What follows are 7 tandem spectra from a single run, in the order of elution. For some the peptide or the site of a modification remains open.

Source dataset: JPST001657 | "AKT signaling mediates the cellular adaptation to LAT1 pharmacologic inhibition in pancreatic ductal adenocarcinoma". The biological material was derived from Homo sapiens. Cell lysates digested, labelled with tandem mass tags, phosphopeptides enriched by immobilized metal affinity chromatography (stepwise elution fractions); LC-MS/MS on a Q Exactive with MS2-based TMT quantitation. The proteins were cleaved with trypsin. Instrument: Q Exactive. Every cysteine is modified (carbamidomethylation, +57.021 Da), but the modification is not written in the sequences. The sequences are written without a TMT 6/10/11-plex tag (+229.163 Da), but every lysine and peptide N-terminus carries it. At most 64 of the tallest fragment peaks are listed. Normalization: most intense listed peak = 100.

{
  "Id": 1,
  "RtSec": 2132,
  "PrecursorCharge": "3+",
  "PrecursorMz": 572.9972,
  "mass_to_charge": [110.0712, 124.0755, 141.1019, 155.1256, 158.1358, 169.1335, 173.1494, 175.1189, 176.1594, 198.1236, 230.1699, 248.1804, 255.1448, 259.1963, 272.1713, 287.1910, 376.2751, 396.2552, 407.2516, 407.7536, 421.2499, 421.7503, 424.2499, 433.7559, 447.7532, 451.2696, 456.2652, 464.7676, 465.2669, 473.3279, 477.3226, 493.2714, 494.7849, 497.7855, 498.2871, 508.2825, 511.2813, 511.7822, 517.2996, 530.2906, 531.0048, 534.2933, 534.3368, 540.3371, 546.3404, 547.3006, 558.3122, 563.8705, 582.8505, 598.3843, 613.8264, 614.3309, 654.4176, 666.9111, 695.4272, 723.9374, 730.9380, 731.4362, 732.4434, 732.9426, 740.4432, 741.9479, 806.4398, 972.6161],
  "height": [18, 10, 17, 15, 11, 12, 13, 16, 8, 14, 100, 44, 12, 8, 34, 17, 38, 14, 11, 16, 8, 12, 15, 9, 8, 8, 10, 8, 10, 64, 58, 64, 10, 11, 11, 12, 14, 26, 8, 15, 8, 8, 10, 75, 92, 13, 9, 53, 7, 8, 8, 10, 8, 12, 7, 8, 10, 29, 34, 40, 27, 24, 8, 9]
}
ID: GHS[+79.9663]PAQKPK
Match confidence: confident
Chemical formula: C65[13C]12H129N17[15N]3O21P | Calculated mass: 1715.9692 Da | Precursor error: +0.3 ppm | Share of listed intensity explained: 38% | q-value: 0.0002 | Source protein: Zinc finger protein 638 (ZNF638, Q14966)
Marked peaks:
m/z 376.2751: y1
m/z 473.3279: y2
m/z 563.8705: y6(2+)
m/z 287.1910: b1
m/z 424.2499: b2
m/z 598.3843: y7-98(2+)
m/z 666.9111: y8-98(2+)
m/z 493.2714: b3-98
m/z 613.8264: b7-18(2+)
m/z 259.1963: a1
m/z 396.2552: a2
m/z 540.3371: parent-98(3+)
m/z 110.0712: imm H
m/z 230.1699: whole tag
m/z 614.3309: b7-18(2+) M+1

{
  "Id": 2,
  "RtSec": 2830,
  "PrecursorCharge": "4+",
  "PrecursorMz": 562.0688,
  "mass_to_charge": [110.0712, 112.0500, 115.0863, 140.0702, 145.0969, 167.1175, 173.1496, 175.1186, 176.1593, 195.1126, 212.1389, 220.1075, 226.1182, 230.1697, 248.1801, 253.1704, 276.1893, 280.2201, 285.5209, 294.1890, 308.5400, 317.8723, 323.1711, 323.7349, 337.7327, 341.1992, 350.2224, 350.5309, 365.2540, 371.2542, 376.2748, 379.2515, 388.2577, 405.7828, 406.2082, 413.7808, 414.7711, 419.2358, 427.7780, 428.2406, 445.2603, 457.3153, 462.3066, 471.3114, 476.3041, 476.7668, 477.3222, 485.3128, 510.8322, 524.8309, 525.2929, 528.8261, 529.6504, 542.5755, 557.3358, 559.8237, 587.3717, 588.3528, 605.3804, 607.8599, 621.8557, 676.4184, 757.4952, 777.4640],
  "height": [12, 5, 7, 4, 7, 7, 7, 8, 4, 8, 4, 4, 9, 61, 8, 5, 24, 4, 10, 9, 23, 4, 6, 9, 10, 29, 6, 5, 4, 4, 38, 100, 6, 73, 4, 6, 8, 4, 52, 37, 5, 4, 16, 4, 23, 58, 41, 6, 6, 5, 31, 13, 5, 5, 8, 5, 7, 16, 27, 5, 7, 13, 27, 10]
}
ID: SKT[+79.9663]PPPPPQTAQTK
Match confidence: probable
Chemical formula: C89[13C]12H169N21[15N]3O30P | Calculated mass: 2244.2488 Da | Precursor error: -1.2 ppm | Share of listed intensity explained: 61% | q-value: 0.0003 | Source protein: Adenomatous polyposis coli protein (APC, P25054)
Marked peaks:
m/z 376.2748: y1
m/z 477.3222: y2
m/z 605.3804: y3
m/z 676.4184: y4
m/z 777.4640: y5
m/z 337.7327: b2(2+)
m/z 428.2406: b3(2+)
m/z 476.7668: b4(2+)
m/z 525.2929: b5(2+)
m/z 587.3717: y3-18
m/z 588.3528: y3-17
m/z 294.1890: y3-18(2+)
m/z 757.4952: b3-98
m/z 379.2515: b3-98(2+)
m/z 419.2358: b3-18(2+)
m/z 427.7780: b4-98(2+)
m/z 476.3041: b5-98(2+)
m/z 524.8309: b6-98(2+)
m/z 167.1175: int. PP-28
m/z 195.1126: int. PP
m/z 226.1182: int. PQ
m/z 323.1711: int. PPQ
m/z 230.1697: whole tag

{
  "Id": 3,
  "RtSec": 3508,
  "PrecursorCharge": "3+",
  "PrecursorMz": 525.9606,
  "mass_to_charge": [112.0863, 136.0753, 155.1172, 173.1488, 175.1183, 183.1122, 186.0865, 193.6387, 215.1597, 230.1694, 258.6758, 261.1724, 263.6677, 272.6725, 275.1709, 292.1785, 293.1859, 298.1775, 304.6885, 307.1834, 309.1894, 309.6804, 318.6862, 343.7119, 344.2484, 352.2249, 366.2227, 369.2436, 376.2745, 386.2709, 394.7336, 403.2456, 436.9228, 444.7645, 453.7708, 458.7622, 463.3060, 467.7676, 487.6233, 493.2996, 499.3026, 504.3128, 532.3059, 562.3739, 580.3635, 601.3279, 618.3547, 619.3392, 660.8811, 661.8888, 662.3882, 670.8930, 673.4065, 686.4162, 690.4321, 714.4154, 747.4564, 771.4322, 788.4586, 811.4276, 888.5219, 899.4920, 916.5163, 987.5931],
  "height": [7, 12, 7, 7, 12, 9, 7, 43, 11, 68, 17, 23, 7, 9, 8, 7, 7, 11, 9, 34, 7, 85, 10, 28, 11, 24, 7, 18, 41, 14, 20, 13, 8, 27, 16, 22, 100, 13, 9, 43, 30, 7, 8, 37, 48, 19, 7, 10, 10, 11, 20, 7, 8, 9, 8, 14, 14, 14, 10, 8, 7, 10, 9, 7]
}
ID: RYS[+79.9663]LGQVSK
Match confidence: confident
Chemical formula: C61[13C]8H117N16[15N]2O21P | Calculated mass: 1574.8587 Da | Precursor error: +0.8 ppm | Share of listed intensity explained: 50% | Source protein: Ventricular zone-expressed PH domain-containing protein homolog 1 (VEPH1, Q14D04)
Marked peaks:
m/z 376.2745: y1
m/z 463.3060: y2
m/z 562.3739: y3
m/z 690.4321: y4
m/z 747.4564: y5
m/z 386.2709: b1
m/z 193.6387: b1(2+)
m/z 275.1709: b2(2+)
m/z 673.4065: y4-17
m/z 532.3059: b2-17
m/z 618.3547: b3-98
m/z 309.6804: b3-98(2+)
m/z 366.2227: b4-98(2+)
m/z 788.4586: b5-98
m/z 394.7336: b5-98(2+)
m/z 916.5163: b6-98
m/z 458.7622: b6-98(2+)
m/z 493.2996: parent-98(3+)
m/z 186.0865: int. GQ
m/z 112.0863: imm R-17
m/z 136.0753: imm Y
m/z 230.1694: whole tag

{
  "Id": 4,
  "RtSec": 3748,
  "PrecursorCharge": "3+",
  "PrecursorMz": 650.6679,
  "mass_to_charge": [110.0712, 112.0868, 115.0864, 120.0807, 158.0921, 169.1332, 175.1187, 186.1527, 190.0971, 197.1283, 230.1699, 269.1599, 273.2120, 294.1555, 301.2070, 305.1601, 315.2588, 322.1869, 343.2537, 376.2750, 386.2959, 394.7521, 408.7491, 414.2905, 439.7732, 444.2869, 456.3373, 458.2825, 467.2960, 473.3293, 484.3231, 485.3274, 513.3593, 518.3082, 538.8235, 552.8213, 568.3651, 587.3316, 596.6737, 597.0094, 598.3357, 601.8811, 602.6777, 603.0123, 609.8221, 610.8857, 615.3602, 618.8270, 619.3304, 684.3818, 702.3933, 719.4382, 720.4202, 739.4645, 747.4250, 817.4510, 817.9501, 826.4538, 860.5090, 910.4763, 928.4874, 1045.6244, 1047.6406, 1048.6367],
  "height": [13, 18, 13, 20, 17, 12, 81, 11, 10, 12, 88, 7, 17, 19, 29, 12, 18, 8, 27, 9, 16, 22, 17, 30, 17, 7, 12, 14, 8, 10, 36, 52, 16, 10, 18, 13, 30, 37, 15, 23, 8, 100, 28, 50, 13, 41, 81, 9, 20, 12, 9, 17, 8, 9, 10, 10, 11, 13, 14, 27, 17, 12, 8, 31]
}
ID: ALAM[+15.9949]PGRPES[+79.9663]PPVFR
Match confidence: probable
Chemical formula: C81[13C]4H138N22[15N]O25PS | Calculated mass: 1948.9797 Da | Precursor error: +1.1 ppm | Share of listed intensity explained: 41% | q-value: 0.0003 | Source protein: KN motif and ankyrin repeat domain-containing protein 2 (KANK2, Q63ZY3)
Marked peaks:
m/z 175.1187: y1
m/z 322.1869: y2
m/z 518.3082: y4
m/z 615.3602: y5
m/z 301.2070: b1
m/z 414.2905: b2
m/z 485.3274: b3
m/z 158.0921: y1-17
m/z 305.1601: y2-17
m/z 598.3357: y5-17
m/z 684.3818: y6-98
m/z 910.4763: y8-98
m/z 568.3651: b4-64
m/z 619.3304: b10-98(2+)
m/z 273.2120: a1
m/z 386.2959: a2
m/z 112.0868: imm R-17
m/z 120.0807: imm F
m/z 230.1699: whole tag

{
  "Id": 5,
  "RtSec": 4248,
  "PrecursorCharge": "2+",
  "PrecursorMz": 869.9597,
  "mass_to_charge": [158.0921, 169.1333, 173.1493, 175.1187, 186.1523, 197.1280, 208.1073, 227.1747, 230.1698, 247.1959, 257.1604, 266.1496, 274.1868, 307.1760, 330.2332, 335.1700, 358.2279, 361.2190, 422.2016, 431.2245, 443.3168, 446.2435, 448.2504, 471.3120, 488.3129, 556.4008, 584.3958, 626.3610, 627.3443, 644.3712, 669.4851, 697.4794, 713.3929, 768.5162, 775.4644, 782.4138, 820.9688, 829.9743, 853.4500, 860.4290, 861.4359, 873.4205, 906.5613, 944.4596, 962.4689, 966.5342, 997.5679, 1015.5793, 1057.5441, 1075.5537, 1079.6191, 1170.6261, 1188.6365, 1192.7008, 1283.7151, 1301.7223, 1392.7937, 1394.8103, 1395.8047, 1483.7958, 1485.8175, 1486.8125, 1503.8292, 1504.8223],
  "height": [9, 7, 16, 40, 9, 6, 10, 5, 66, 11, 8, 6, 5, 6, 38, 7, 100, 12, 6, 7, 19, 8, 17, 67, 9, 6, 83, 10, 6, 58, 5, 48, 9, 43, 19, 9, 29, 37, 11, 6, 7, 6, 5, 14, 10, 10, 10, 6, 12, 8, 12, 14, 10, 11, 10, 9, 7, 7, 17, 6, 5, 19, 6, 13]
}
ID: QILIACS[+79.9663]PVSSVR
Match confidence: confident
Chemical formula: C69[13C]4H129N19[15N]O24PS | Calculated mass: 1737.9051 Da | Precursor error: -0.2 ppm | Share of listed intensity explained: 69% | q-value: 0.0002 | Source protein: Deoxynucleotidyltransferase terminal-interacting protein 2 (DNTTIP2, Q5QJE6)
Marked peaks:
m/z 175.1187: y1
m/z 274.1868: y2
m/z 361.2190: y3
m/z 448.2504: y4
m/z 644.3712: y6
m/z 358.2279: b1
m/z 471.3120: b2
m/z 584.3958: b3
m/z 697.4794: b4
m/z 768.5162: b5
m/z 158.0921: y1-17
m/z 257.1604: y2-17
m/z 431.2245: y4-17
m/z 626.3610: y6-18
m/z 627.3443: y6-17
m/z 713.3929: y7-98
m/z 873.4205: y8-98
m/z 944.4596: y9-98
m/z 1057.5441: y10-98
m/z 1170.6261: y11-98
m/z 1283.7151: y12-98
m/z 997.5679: b7-98
m/z 330.2332: a1
m/z 443.3168: a2
m/z 556.4008: a3
m/z 669.4851: a4
m/z 820.9688: parent-98(2+)
m/z 169.1333: int. PV-28
m/z 197.1280: int. PV
m/z 227.1747: int. IL
m/z 230.1698: whole tag

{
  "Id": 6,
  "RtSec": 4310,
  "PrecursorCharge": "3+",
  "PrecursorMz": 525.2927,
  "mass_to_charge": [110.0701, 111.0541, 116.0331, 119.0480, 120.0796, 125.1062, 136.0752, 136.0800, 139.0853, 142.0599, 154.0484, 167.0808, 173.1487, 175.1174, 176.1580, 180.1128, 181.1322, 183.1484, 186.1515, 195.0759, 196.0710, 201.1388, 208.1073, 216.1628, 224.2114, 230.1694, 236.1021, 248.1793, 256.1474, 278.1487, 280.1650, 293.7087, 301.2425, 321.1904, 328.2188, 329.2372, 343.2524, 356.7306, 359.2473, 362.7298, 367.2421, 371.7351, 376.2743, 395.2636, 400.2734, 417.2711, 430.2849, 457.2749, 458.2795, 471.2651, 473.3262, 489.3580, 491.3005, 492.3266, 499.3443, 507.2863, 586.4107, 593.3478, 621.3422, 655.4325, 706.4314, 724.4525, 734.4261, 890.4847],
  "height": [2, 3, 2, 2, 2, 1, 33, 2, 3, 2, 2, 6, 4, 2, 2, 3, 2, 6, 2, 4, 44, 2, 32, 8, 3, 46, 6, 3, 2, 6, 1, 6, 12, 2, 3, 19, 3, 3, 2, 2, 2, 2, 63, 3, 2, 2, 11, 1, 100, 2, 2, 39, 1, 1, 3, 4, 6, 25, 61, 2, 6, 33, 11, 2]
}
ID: VEYISS[+79.9663]PLK
Match confidence: probable
Alternatives: VEYIS[+79.9663]SPLK (unlikely)
The fragments leave the site open.
Chemical formula: C64[13C]8H119N12[15N]2O22P | Calculated mass: 1572.8570 Da | Precursor error: -0.5 ppm | Share of listed intensity explained: 67% | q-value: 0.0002 | Source protein: Zinc finger protein 174 (ZNF174, Q15697)
Marked peaks for the leading candidate:
m/z 376.2743: y1
m/z 489.3580: y2
m/z 586.4107: y3
m/z 293.7087: y3(2+)
m/z 329.2372: b1
m/z 458.2795: b2
m/z 621.3422: b3
m/z 734.4261: b4
m/z 359.2473: y1-17
m/z 655.4325: y4-98
m/z 328.2188: y4-98(2+)
m/z 371.7351: y5-98(2+)
m/z 890.4847: b6-98
m/z 301.2425: a1
m/z 430.2849: a2
m/z 593.3478: a3
m/z 706.4314: a4
m/z 136.0752: imm Y
m/z 230.1694: whole tag

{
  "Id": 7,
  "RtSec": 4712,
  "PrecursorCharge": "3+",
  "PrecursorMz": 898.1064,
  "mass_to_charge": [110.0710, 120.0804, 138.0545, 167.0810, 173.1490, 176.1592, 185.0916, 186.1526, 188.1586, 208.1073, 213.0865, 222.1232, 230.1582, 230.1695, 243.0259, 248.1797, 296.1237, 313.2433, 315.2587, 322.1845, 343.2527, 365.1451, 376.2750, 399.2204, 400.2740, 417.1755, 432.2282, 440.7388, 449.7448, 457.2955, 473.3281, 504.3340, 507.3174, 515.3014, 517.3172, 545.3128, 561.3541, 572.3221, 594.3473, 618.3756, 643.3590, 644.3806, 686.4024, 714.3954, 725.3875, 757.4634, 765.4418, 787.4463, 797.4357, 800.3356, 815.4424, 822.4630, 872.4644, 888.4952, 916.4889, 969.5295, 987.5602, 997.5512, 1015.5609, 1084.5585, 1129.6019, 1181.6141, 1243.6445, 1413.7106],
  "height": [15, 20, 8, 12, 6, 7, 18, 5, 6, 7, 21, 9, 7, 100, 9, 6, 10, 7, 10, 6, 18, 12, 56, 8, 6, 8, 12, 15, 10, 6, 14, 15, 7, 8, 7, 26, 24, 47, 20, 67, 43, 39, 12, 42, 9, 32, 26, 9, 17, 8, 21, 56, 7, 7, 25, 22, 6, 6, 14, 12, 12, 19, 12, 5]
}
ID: IGGDAATTVNNST[+79.9663]PDFGFGGQK
Match confidence: likely
Alternatives: IGGDAATTVNNS[+79.9663]TPDFGFGGQK (unlikely)
The fragments leave the site open.
Source protein: Far upstream element-binding protein 2 (KHSRP, Q92945)
Marked peaks for the leading candidate:
m/z 376.2750: y1
m/z 504.3340: y2
m/z 561.3541: y3
m/z 618.3756: y4
m/z 765.4418: y5
m/z 822.4630: y6
m/z 969.5295: y7
m/z 1084.5585: y8
m/z 1181.6141: y9
m/z 343.2527: b1
m/z 400.2740: b2
m/z 457.2955: b3
m/z 572.3221: b4
m/z 643.3590: b5
m/z 714.3954: b6
m/z 815.4424: b7
m/z 916.4889: b8
m/z 1015.5609: b9
m/z 1129.6019: b10
m/z 1243.6445: b11
m/z 797.4357: b7-18
m/z 997.5512: b9-18
m/z 1413.7106: b13-98
m/z 315.2587: a1
m/z 686.4024: a6
m/z 787.4463: a7
m/z 888.4952: a8
m/z 987.5602: a9
m/z 185.0916: int. PD-28
m/z 213.0865: int. PD
m/z 417.1755: int. PDFG
m/z 120.0804: imm F
m/z 230.1695: whole tag